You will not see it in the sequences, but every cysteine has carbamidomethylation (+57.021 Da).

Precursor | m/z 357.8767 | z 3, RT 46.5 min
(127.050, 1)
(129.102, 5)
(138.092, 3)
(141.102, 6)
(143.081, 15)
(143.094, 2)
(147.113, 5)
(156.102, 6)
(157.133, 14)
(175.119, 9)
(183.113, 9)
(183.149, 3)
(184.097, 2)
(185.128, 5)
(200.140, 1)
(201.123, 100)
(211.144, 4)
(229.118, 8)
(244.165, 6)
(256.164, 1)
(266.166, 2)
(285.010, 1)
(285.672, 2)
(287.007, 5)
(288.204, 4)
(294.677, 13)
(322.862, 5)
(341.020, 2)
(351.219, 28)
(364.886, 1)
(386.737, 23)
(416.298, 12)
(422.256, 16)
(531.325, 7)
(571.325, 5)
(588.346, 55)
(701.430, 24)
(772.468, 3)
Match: DLAALGDKIR
Conf.: 99%
Next best: none
Modified residues: none
Elemental formula: C46H82N14O15
Calculated mass: 1070.6084 Da
Precursor error: -0.1 ppm
Matched intensity: 84%
Precursor neutral mass: 1070.608 Da
Stretches of unproven order: D1-L2
Assigned peaks: 143.08 AA internal, 157.13 LA-CO internal, 175.12 y1, 185.13 LA internal, 200.14 y3-NH3^2, 201.12 a2, 229.12 b2, 256.16 LAA internal, 266.17 y4^2, 285.67 y5-H2O^2, 288.20 y2, 294.68 y5^2, 351.22 y6^2, 386.74 y7^2, 416.30 y3, 422.26 y8^2, 531.33 y4, 571.33 y5-NH3, 588.35 y5, 701.43 y6, 772.47 y7

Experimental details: Peptides were generated by digestion with trypsin. Measured on Q Exactive HF.